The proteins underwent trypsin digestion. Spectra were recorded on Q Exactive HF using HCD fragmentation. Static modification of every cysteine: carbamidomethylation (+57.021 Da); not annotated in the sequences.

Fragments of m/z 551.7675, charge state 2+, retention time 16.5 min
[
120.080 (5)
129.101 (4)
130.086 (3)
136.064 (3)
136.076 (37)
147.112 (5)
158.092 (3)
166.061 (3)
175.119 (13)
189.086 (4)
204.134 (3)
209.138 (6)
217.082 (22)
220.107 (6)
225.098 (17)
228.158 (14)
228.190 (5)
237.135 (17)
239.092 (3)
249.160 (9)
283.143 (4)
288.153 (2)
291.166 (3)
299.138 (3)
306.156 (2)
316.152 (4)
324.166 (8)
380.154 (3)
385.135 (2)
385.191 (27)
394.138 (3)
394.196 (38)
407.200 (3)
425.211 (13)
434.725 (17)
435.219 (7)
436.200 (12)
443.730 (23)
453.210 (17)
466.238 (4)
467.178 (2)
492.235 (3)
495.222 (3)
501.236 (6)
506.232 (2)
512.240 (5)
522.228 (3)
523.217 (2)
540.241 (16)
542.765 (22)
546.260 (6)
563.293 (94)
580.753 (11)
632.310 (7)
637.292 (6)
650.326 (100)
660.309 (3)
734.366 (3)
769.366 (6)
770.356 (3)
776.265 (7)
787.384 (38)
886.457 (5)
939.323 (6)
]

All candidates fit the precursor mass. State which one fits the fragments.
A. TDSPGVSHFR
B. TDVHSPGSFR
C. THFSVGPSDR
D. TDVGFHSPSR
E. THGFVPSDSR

B
b and y ions that find a matching peak: 5 for A, 13 for B, 3 for C, 8 for D and 2 for E.

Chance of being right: 99%
Identified fragments: y6 = 650.326 | y5 = 563.293 | y7 = 787.384 | y7++ = 394.196 | y7-H2O++ = 385.191 | y8++ = 443.730 | b2 = 217.082 | precursor-H2O++ = 542.765 | internal-HS = 225.098 | internal-VH = 237.135 | y8-H2O++ = 434.725 | b4 = 453.210 | b5 = 540.241 | a4 = 425.211 | y1 = 175.119 | internal-VHS = 324.166 | y6-H2O = 632.310 | y8-NH3++ = 435.219 | b6 = 637.292 | internal-VH-CO = 209.138 | immonium F = 120.080 | y8 = 886.457 | y4 = 466.238 | b3 = 316.152 | a2 = 189.086 | b5-H2O = 522.228 | y9-H2O++ = 492.235 | y1-NH3 = 158.092 | y7-NH3 = 770.356 | internal-VHS-H2O = 306.156 | a3 = 288.153